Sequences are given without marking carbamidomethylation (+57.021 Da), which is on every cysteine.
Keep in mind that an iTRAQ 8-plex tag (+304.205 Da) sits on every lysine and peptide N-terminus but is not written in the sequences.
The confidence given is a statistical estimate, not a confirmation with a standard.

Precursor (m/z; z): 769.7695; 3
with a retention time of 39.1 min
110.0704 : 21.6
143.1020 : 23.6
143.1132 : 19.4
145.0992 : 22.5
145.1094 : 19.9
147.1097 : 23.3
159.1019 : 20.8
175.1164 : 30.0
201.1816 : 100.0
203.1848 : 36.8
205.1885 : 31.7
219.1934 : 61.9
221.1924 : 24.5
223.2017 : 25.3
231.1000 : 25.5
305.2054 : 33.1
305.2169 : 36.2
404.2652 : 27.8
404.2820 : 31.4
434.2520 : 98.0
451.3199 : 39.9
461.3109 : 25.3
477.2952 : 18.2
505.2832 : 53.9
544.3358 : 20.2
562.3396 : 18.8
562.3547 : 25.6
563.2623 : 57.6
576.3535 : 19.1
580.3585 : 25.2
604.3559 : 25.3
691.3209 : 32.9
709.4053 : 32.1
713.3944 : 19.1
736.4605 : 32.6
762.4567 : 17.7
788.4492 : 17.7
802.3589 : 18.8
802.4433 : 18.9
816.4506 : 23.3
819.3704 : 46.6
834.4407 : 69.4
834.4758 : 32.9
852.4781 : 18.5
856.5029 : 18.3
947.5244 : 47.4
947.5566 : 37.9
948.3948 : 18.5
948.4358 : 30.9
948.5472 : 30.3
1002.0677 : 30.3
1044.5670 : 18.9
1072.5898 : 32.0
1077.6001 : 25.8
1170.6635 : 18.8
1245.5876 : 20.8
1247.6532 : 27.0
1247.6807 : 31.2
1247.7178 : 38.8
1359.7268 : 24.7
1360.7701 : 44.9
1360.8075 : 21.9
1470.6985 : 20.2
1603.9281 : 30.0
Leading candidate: EAVTEILGIEPDREK [99%]
Molecular formula: C87[13C]14H171N25[15N]2O33
Monoisotopic mass: 2306.2943 Da
Mass error: -3.3 ppm
Bonds covered: 11 of 14
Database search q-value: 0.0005
Precursor neutral mass: 2306.287 Da
Fragment matches:
451.3199: y1
580.3585: y2
736.4605: y3
948.5472: y5
1077.6001: y6
1247.6807: y8
1360.7701: y9
852.4781: y12²⁺
434.2520: b1
505.2832: b2
604.3559: b3
834.4407: b5
947.5244: b6
562.3547: y2-H2O
834.4758: y4-NH3
816.4506: b5-H2O
477.2952: a2

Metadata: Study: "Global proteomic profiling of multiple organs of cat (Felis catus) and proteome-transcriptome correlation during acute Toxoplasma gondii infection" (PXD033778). The sample is from Felis catus. Conditions of this sample: time: 7 days post-infection. Proteolytic enzyme: trypsin. Run on TripleTOF 5600.